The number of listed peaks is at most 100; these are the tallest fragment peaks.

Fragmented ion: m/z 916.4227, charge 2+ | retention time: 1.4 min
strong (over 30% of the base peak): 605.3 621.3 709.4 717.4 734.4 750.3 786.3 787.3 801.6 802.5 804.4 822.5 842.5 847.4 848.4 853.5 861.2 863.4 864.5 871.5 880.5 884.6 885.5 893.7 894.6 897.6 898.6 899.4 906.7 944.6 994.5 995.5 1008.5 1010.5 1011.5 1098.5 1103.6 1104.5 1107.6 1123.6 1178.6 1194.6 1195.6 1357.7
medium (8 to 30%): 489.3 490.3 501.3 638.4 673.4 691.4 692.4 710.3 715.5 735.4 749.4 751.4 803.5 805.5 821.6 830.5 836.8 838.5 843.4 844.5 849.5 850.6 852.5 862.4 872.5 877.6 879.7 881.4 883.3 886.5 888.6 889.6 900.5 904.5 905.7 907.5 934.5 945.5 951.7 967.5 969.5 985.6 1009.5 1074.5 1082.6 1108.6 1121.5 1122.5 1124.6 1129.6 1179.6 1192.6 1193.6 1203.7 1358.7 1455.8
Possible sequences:
#1 TSASQYALFLEDEW(ox)R - medium, 65%
#2 anything else - very low, 35%
Explained peaks:
621.3  y4
750.3  y5
863.4  y6
1010.5  y7
1123.6  y8
1194.6  y9
1357.7  y10
638.4  b6
709.4  b7
822.5  b8
969.5  b9
1082.6  b10
1455.8  b13
691.4  b7-H2O
804.4  b8-H2O
710.3  b7 isotope
751.4  y5 isotope
805.5  b8-H2O isotope
864.5  y6 isotope
1011.5  y7 isotope
1124.6  y8 isotope
1195.6  y9 isotope
1358.7  y10 isotope

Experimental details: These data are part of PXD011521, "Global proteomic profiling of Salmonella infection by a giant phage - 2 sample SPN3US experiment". The sample was digested using trypsin. The data come from LTQ Orbitrap Velos. Fragment m/z values are accurate only to about 0.5.